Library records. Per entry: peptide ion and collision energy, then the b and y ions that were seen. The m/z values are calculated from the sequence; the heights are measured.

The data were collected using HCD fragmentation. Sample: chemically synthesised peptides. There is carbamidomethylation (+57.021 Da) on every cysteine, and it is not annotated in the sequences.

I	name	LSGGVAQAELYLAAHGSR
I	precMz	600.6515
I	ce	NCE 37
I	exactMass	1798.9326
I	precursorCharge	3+
m/z | INTENSITY | ion
----- | ----- | -----
175.119 | 10.83 | y1
201.123 | 26.88 | b2
228.619 | 6.03 | y4++
258.145 | 2.20 | b3
262.151 | 4.66 | y2
264.138 | 3.35 | y5++
299.656 | 5.77 | y6++
315.166 | 12.48 | b4
319.172 | 32.30 | y3
356.198 | 7.38 | y7++
414.235 | 3.27 | b5
437.730 | 6.99 | y8++
456.231 | 42.97 | y4
485.272 | 5.29 | b6
494.272 | 7.10 | y9++
527.268 | 53.52 | y5
558.793 | 4.37 | y10++
594.312 | 13.23 | y11++
598.306 | 94.29 | y6
658.341 | 4.55 | y12++
693.860 | 8.84 | y13++
711.390 | 87.74 | y7
813.410 | 5.16 | b9
813.418 | 5.16 | b17++
874.453 | 100.00 | y8
926.494 | 2.58 | b10
987.537 | 62.74 | y9
1116.580 | 60.40 | y10
1187.617 | 71.14 | y11
1315.675 | 16.85 | y12
1386.712 | 13.72 | y13

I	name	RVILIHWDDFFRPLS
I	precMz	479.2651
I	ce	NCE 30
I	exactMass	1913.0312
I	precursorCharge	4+
m/z | INTENSITY | ion
----- | ----- | -----
106.050 | 44.24 | y1
110.071 | 37.04 | imm(H)
219.134 | 98.78 | y2
366.748 | 28.54 | b6++
369.261 | 8.72 | b3
459.787 | 13.09 | b7++
472.288 | 33.47 | y4
482.345 | 11.86 | b4
517.301 | 15.27 | b8++
533.625 | 57.08 | b12+++
565.975 | 35.30 | b13+++
574.814 | 100.00 | b9++
595.429 | 37.06 | b5
603.670 | 29.17 | b14+++
619.356 | 41.77 | y5
732.488 | 20.79 | b6

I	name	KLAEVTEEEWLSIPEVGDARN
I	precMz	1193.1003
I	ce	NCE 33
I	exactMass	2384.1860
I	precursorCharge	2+
m/z | INTENSITY | ion
----- | ----- | -----
133.061 | 2.29 | y1
242.186 | 3.02 | b2
289.162 | 1.78 | y2
313.223 | 5.40 | b3
360.199 | 53.47 | y3
442.266 | 7.90 | b4
475.226 | 1.71 | y4
532.247 | 12.08 | y5
541.334 | 12.52 | b5
631.316 | 11.78 | y6
642.382 | 5.60 | b6
743.370 | 6.11 | y13++
760.358 | 3.01 | y7
771.425 | 7.23 | b7
857.411 | 100.00 | y8
900.467 | 7.77 | b8
970.495 | 12.96 | y9
1029.510 | 10.46 | b9
1057.527 | 30.93 | y10
1170.611 | 18.76 | y11
1215.589 | 7.54 | b10
1328.673 | 4.33 | b11
1356.691 | 8.25 | y12
1415.705 | 1.63 | b12
1485.733 | 2.62 | y13

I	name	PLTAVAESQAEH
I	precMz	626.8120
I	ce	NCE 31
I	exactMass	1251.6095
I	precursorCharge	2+
m/z | INTENSITY | ion
----- | ----- | -----
156.077 | 59.33 | y1
211.144 | 100.00 | b2
285.119 | 16.32 | y2
312.192 | 62.84 | b3
356.156 | 22.07 | y3
383.229 | 69.24 | b4
386.167 | 0.42 | y7++
435.701 | 3.42 | y8++
471.220 | 0.51 | y9++
482.297 | 28.17 | b5
484.215 | 8.29 | y4
521.744 | 1.30 | y10++
553.334 | 9.56 | b6
571.247 | 37.23 | y5
578.286 | 0.91 | y11++
682.377 | 4.41 | b7
700.290 | 30.91 | y6
769.409 | 1.56 | b8
771.327 | 95.56 | y7
870.395 | 47.49 | y8
897.468 | 1.25 | b9
941.432 | 36.96 | y9
968.505 | 1.76 | b10
1042.480 | 83.54 | y10
1097.547 | 1.71 | b11
1155.564 | 12.65 | y11

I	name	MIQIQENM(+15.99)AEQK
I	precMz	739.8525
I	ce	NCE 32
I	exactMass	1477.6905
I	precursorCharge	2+
m/z | INTENSITY | ion
----- | ----- | -----
147.113 | 11.49 | y1
245.132 | 39.53 | b2
275.171 | 16.72 | y2
373.190 | 100.00 | b3
404.214 | 8.65 | y3
475.251 | 19.18 | y4
486.274 | 8.08 | b4
497.219 | 2.06 | y8++
553.761 | 1.03 | y9++
614.333 | 0.90 | b5
617.790 | 0.78 | y10++
622.286 | 10.31 | y5
736.329 | 23.50 | y6
857.419 | 0.64 | b7
865.372 | 30.57 | y7
993.431 | 38.84 | y8
1106.515 | 34.47 | y9
1204.534 | 0.68 | b10
1234.573 | 12.02 | y10
1347.657 | 0.88 | y11

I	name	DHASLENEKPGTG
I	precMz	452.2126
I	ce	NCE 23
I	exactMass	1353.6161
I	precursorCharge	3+
m/z | INTENSITY | ion
----- | ----- | -----
177.087 | 11.57 | y2
253.093 | 19.86 | b2
262.627 | 3.52 | b5++
294.653 | 1.96 | y6++
324.130 | 22.30 | b3
327.148 | 23.27 | b6++
331.161 | 62.60 | y4
351.674 | 29.69 | y7++
384.170 | 5.36 | b7++
411.162 | 94.82 | b4
416.196 | 5.11 | y8++
448.691 | 6.32 | b8++
459.256 | 61.87 | y5
524.246 | 100.00 | b5
588.299 | 45.31 | y6
589.775 | 19.14 | b11++
640.299 | 17.53 | b12++
653.289 | 69.09 | b6
702.342 | 90.77 | y7
767.332 | 16.54 | b7
831.384 | 3.51 | y8
896.374 | 7.72 | b8

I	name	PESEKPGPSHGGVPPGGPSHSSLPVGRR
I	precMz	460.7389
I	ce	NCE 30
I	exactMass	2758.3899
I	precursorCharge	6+
m/z | INTENSITY | ion
----- | ----- | -----
130.085 | 1.08 | y3+++
175.119 | 8.65 | y1
227.103 | 9.61 | b2
286.140 | 0.63 | b5++
292.685 | 7.33 | y5++
314.135 | 4.97 | b3
336.861 | 7.54 | y9+++
349.227 | 1.44 | y6++
349.502 | 4.00 | b10+++
365.872 | 0.63 | y10+++
368.509 | 4.02 | b11+++
387.516 | 16.74 | b12+++
388.242 | 2.64 | y3
392.743 | 4.30 | y7++
398.223 | 6.26 | y11+++
417.230 | 8.66 | y12+++
420.539 | 6.49 | b13+++
436.259 | 25.95 | y8++
443.177 | 4.95 | b4
468.588 | 100.00 | y14+++
500.939 | 63.09 | y15+++
504.248 | 2.04 | b16+++
504.789 | 9.95 | y9++
523.255 | 1.69 | b17+++
523.749 | 3.95 | b10++
548.305 | 8.26 | y10++
552.259 | 2.46 | b11++
571.272 | 3.30 | b5
580.770 | 28.32 | b12++
584.363 | 4.92 | y5
596.831 | 5.87 | y11++
625.342 | 9.03 | y12++
630.303 | 38.43 | b20+++
630.304 | 38.43 | b13++
653.852 | 26.90 | y13++
702.379 | 21.04 | y14++
730.382 | 1.26 | y23+++
750.905 | 3.35 | y15++
784.379 | 1.79 | b17++

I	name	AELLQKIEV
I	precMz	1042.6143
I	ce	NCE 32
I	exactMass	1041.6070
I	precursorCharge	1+
m/z | INTENSITY | ion
----- | ----- | -----
201.087 | 33.06 | b2
247.129 | 1.15 | y2
314.171 | 100.00 | b3
360.213 | 1.98 | y3
427.255 | 43.87 | b4
488.308 | 32.37 | y4
555.314 | 26.37 | b5
616.366 | 9.10 | y5
683.409 | 12.61 | b6
729.451 | 3.32 | y6
796.493 | 68.26 | b7
842.535 | 2.64 | y7
925.535 | 23.65 | b8

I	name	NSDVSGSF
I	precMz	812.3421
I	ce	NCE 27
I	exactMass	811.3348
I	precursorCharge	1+
m/z | INTENSITY | ion
----- | ----- | -----
166.086 | 2.47 | y1
202.082 | 67.19 | b2
253.118 | 8.46 | y2
310.140 | 3.80 | y3
317.109 | 100.00 | b3
397.172 | 14.37 | y4
416.178 | 47.63 | b4
496.240 | 11.13 | y5
503.210 | 23.23 | b5
560.231 | 9.74 | b6
647.263 | 16.37 | b7
698.299 | 1.48 | y7

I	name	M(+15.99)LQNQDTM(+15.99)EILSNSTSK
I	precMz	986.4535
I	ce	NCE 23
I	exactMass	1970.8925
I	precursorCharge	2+
m/z | INTENSITY | ion
----- | ----- | -----
234.145 | 14.21 | y2
261.127 | 24.49 | b2
335.193 | 12.27 | y3
389.185 | 39.04 | b3
422.225 | 29.71 | y4
503.228 | 22.73 | b4
536.267 | 54.69 | y5
623.299 | 100.00 | y6
631.287 | 31.23 | b5
736.384 | 81.59 | y7
746.314 | 14.56 | b6
792.365 | 9.88 | y14++
847.361 | 18.52 | b7
849.468 | 19.87 | y8
856.394 | 45.56 | y15++
912.936 | 3.45 | y16++
994.397 | 6.61 | b8
1123.439 | 10.30 | b9
1125.546 | 12.26 | y10
1226.593 | 23.00 | y11
1236.524 | 30.76 | b10
1341.620 | 40.70 | y12
1349.608 | 30.40 | b11
1436.640 | 2.61 | b12
1469.679 | 21.88 | y13
1550.682 | 7.59 | b13
1583.722 | 46.95 | y14
1711.780 | 3.97 | y15

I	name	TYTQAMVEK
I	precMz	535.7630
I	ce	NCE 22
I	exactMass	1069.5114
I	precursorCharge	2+
m/z | INTENSITY | ion
----- | ----- | -----
147.113 | 3.91 | y1
265.118 | 38.65 | b2
276.155 | 4.00 | y2
366.166 | 6.10 | b3
375.224 | 3.25 | y3
403.707 | 11.43 | y7++
485.239 | 4.32 | y8++
494.225 | 1.18 | b4
506.264 | 3.54 | y4
577.301 | 11.68 | y5
696.302 | 0.91 | b6
705.360 | 14.26 | y6
795.371 | 2.52 | b7
806.408 | 100.00 | y7
969.471 | 2.46 | y8